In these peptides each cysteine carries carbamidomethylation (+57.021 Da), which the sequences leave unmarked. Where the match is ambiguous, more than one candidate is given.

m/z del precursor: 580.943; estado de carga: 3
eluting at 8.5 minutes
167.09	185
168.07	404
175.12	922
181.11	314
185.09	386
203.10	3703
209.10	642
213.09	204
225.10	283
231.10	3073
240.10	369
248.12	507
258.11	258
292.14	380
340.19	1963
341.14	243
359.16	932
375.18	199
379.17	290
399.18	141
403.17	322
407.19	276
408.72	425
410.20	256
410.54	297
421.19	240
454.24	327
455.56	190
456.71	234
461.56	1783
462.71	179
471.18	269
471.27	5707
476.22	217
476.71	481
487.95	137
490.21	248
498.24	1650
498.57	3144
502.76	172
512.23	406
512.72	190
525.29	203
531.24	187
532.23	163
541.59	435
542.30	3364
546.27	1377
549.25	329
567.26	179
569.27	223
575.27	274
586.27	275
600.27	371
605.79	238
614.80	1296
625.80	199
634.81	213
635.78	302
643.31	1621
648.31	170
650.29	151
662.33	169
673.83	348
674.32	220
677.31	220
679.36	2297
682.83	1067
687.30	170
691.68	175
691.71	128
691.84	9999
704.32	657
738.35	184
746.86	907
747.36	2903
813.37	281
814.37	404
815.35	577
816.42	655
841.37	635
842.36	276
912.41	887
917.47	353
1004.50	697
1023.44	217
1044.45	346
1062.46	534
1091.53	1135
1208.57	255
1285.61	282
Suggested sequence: TEQPGHSSTHHAPAQR
Match confidence: confident, 99%
Modifications: none
Molecular formula: C71H109N27O25
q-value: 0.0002
Source protein: Cytosolic-abundant heat soluble protein 1 (CAHS1, J7M799)
Location: 15-30
Species: Ramazzottius varieornatus
Order taken from the database: T1-E2, P13-Q15
Peak identities:
| m/z | ion |
|---|---|
| 175.12 | y_1 |
| 471.27 | y_4 |
| 542.30 | y_5 |
| 679.36 | y_6 |
| 340.19 | y_6^2 |
| 816.42 | y_7 |
| 408.72 | y_7^2 |
| 917.47 | y_8 |
| 1004.50 | y_9 |
| 502.76 | y_9^2 |
| 1091.53 | y_10 |
| 546.27 | y_10^2 |
| 614.80 | y_11^2 |
| 1285.61 | y_12 |
| 643.31 | y_12^2 |
| 691.84 | y_13^2 |
| 461.56 | y_13^3 |
| 231.10 | b_2 |
| 359.16 | b_3 |
| 650.29 | b_6 |
| 1062.46 | b_10 |
| 600.27 | b_11^2 |
| 635.78 | b_12^2 |
| 454.24 | y_4-17 |
| 662.33 | y_6-17 |
| 605.79 | y_11-18^2 |
| 682.83 | y_13-18^2 |
| 746.86 | y_14-18^2 |
| 747.36 | y_14-17^2 |
| 213.09 | b_2-18 |
| 341.14 | b_3-18 |
| 1044.45 | b_10-18 |
| 203.10 | a_2 |
| 575.27 | parent-17^3 |
| 181.11 | int(HA-28) |
| 209.10 | int(HA) |
| 225.10 | int(HS) |
| 240.10 | int(EQ-18) |
| 258.11 | int(EQ) |
| 292.14 | int(PGH) |
| 379.17 | int(PGHS) |
| 567.26 | int(PGHSST) |

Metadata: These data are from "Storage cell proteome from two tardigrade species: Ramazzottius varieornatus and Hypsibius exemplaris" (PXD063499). Species in the dataset: Ramazzottius varieornatus and Hypsibius exemplaris. Conditions of this sample: material: storage cells; treatment: starved 48 h. The sample was digested using trypsin. MS instrument: Orbitrap Exploris 480 | fragmentation: HCD.